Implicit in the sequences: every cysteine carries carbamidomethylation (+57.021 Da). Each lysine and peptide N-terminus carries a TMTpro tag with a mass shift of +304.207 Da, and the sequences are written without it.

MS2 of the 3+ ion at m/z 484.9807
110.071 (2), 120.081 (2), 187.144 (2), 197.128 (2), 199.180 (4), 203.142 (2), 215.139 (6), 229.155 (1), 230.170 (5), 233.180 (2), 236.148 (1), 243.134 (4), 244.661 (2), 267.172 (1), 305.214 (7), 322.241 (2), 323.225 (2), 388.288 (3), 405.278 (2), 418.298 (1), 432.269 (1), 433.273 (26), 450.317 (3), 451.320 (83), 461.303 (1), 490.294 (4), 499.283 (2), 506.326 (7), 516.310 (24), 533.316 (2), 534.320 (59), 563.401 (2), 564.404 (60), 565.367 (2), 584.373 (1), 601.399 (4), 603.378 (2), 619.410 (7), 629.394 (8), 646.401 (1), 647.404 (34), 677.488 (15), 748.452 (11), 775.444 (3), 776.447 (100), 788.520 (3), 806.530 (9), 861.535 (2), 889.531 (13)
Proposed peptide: QTIELLK, 0.50; or QTLEILK, 0.50
I/L variants: identical fragment masses.
Precursor neutral mass: 1451.920 Da
Peaks accounted for, taking the likeliest candidate:
776.447 → b4
451.320 → y1
564.404 → y2
534.320 → b2
647.404 → b3
433.273 → b1
516.310 → b2-H2O
677.488 → y3
889.531 → b5
748.452 → a4
806.530 → y4
629.394 → b3-H2O
305.214 → intact tag
506.326 → a2
619.410 → a3
215.139 → internal TI
243.134 → internal IE
788.520 → y4-H2O
197.128 → internal TI-H2O
187.144 → internal TI-CO
861.535 → a5
405.278 → a1

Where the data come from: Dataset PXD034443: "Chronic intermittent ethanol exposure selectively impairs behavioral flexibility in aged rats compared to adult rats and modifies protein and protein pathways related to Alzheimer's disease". Derived from Rattus norvegicus. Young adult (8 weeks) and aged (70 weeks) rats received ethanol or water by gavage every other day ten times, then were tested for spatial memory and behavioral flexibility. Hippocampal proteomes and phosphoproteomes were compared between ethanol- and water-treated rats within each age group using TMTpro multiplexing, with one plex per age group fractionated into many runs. Experimental condition: material: hippocampus; time: young adult (8 weeks old at start); tmt mix: ethanol gavage and water gavage rats; fraction: 8. Digestion protease: trypsin. Which instrument? Q Exactive HF.